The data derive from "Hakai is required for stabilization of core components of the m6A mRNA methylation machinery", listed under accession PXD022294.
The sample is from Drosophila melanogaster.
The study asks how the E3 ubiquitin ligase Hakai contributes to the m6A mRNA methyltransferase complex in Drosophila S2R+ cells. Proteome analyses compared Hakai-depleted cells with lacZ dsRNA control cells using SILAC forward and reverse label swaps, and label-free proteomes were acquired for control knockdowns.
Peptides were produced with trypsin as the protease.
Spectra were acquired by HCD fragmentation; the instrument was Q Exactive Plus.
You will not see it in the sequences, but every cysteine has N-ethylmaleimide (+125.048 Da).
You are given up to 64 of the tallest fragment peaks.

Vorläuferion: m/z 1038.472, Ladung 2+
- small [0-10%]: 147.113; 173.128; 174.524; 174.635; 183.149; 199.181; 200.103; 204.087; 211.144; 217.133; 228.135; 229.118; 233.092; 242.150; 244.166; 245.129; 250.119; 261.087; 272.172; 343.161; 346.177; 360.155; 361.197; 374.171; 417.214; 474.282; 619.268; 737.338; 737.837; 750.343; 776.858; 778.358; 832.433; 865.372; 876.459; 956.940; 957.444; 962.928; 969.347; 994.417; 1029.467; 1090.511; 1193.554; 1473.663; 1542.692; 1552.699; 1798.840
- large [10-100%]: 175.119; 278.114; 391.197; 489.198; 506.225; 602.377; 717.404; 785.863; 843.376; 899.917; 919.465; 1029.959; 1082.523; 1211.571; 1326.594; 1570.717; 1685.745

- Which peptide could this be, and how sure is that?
  YNLDPFDEYSDDKLWR (99%)

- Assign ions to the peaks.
  785.863 -> y12²⁺; 1570.717 -> y12; 278.114 -> b2; 506.225 -> b4; 1211.571 -> y9; 602.377 -> y4; 175.119 -> y1; 1082.523 -> y8; 919.465 -> y7; 899.917 -> y14²⁺; 843.376 -> y13²⁺; 489.198 -> b4-NH3; 1326.594 -> y10; 717.404 -> y5; 1029.959 -> p-NH3²⁺; 1685.745 -> y13; 391.197 -> b3; 361.197 -> y2; 360.155 -> int. DPF; 1473.663 -> y11; 261.087 -> b2-NH3; 228.135 -> int. NL; 474.282 -> y3; 1552.699 -> y12-H2O; 343.161 -> int. NLD; 957.444 -> y15²⁺+i; 776.858 -> y12-H2O²⁺; 1029.467 -> p-H2O²⁺; 865.372 -> b7; 217.133 -> int. PF-CO; 994.417 -> b8; 250.119 -> a2; 737.837 -> y11²⁺+i; 374.171 -> b3-NH3; 229.118 -> int. LD; 956.940 -> y15²⁺; 832.433 -> y6; 1193.554 -> y9-H2O; 1798.840 -> y14; 737.338 -> y11²⁺; 245.129 -> int. PF; 750.343 -> b6

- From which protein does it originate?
  RE10805p (CG7627-RA, B3DN70), residues 1185 to 1200; the same sequence is also encoded elsewhere (other genes: 2).